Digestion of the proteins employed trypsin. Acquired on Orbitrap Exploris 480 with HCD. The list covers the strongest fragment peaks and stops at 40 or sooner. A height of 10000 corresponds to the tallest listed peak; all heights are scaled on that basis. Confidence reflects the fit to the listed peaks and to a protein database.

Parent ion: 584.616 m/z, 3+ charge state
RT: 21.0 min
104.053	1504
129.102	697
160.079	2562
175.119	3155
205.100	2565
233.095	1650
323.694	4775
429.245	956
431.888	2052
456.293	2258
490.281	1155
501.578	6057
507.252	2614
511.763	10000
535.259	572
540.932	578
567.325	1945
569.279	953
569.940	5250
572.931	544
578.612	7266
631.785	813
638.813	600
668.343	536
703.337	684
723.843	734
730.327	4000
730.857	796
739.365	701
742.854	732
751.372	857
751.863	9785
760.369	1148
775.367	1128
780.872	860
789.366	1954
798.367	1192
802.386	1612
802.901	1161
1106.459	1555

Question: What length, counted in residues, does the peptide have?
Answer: It has 15 residues.

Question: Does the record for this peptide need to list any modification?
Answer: No reportable modification.

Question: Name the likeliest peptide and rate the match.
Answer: MTPERDGGFDRLAMR
Conf.: confident, 99%

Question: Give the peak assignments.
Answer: 511.76 [y9²⁺], 751.86 [y13-NH3²⁺], 578.61 [precursor-H2O³⁺], 323.69 [y5²⁺], 175.12 [y1], 507.25 [y13³⁺], 205.10 [a2], 789.37 [b14²⁺], 233.10 [b2], 802.39 [y14-NH3²⁺], 1106.46 [b10], 104.05 [imm. M], 490.28 [y4], 760.37 [y13²⁺], 569.28 [y10²⁺], 751.37 [y13-H2O²⁺], 631.79 [b11²⁺], 723.84 [b13²⁺], 703.34 [y12-NH3²⁺], 638.81 [y11-NH3²⁺], 540.93 [y14³⁺]